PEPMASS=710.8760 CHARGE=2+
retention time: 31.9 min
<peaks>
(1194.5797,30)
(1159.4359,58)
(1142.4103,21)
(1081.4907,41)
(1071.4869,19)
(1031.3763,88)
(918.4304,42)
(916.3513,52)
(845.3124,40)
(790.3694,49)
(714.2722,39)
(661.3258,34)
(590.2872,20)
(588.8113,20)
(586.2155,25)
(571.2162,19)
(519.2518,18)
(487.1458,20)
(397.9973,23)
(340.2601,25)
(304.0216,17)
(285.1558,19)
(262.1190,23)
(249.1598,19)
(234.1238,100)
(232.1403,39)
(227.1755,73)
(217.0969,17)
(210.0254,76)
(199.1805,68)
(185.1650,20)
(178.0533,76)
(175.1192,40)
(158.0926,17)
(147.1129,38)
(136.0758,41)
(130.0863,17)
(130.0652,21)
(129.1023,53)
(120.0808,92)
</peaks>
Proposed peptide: LILYQEAAATN[Deamidated]GR, probability 0.98
Elemental formula: C62H101N17O21 | Mass error: +1.2 ppm | Intensity explained: 35% | Bonds covered: 9 of 12 | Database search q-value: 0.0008 | From protein: Nucleoporin NDC1 (NDC1, Q9BTX1) | Position in protein: 380-392 | Precursor neutral mass: 1419.737 Da
Assignments: [(136.0758, "imm Y"), (158.0926, "y1-NH3+"), (175.1192, "y1+"), (199.1805, "a2+"), (227.1755, "b2+"), (232.1403, "y2+"), (340.2601, "b3+"), (519.2518, "y5+"), (590.2872, "y6+"), (661.3258, "y7+"), (790.3694, "y8+"), (918.4304, "y9+"), (1081.4907, "y10+"), (1194.5797, "y11+")]

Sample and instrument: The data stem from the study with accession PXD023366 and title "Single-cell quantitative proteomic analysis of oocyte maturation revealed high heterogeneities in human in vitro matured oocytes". Sample origin: Homo sapiens. Sample conditions: material: oocyte (single cell); time: metaphase II; treatment: in vitro maturation. The protease here was trypsin. The fragmentation method was HCD, and the measurements were made on Q Exactive HF.